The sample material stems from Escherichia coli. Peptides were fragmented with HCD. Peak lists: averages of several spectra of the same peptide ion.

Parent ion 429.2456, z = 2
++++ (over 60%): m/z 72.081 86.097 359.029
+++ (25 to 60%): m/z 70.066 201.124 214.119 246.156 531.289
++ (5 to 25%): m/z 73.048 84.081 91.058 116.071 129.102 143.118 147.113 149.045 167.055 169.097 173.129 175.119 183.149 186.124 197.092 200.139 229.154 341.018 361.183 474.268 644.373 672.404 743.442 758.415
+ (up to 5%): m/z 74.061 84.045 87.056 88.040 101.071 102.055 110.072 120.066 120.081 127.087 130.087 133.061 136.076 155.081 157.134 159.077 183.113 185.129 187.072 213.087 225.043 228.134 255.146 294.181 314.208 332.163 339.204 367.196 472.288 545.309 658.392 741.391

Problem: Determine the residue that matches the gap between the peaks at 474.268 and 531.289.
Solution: For a gap of 57.021, the match is glycine (G), with residue mass 57.021.

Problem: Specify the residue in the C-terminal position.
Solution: R, that is, arginine.

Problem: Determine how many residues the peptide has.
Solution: The peptide is 8 residues long.

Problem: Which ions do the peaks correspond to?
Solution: y1 (175.119), y2 (246.156), y3 (361.183), y4 (474.268), y5 (531.289), y6 (644.373), y7 (758.415), b2 (214.119), y7-NH3 (741.391), b2-NH3 (197.092), b4-NH3 (367.196), a2 (186.124), internal-DA-CO (159.077), internal-DA (187.072), internal-NL-CO (200.139), internal-NL (228.134), Imm-V (72.081), Imm-L/I (86.097), Imm-N (87.056), Imm-D (88.040)

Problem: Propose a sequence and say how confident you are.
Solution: VNLGIDAR (0.99)

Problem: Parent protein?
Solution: Large ribosomal subunit protein uL1 (rplA, P0A7L0), residues 46 to 53.

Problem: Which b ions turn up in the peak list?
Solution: b2.

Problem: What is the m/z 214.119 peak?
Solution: It is b2 at m/z 214.119: the first 2 residues (VN), charge 1+.

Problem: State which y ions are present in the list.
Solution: y1, y2, y3, y4, y5, y6 and y7.